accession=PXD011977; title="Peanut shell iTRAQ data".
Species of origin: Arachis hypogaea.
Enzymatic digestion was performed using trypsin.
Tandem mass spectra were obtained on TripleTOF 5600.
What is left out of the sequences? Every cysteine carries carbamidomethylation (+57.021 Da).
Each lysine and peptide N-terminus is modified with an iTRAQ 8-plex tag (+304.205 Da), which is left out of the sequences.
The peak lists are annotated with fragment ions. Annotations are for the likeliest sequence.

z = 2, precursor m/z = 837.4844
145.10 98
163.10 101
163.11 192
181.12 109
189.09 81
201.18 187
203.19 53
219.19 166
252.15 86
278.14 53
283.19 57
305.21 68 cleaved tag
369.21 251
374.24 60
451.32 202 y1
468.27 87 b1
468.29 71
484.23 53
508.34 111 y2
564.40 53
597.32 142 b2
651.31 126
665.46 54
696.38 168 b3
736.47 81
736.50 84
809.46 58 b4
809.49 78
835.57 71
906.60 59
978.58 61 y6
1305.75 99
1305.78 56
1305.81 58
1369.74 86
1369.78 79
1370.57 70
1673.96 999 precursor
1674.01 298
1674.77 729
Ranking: {"YEVLLEDGK": "90%"}
Modifications: only the fixed ones
Precursor mass error: +2.7 ppm
Matched intensity: 34%
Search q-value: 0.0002
Observed mass: 1672.954 Da
Stretches of unproven order: L5-D7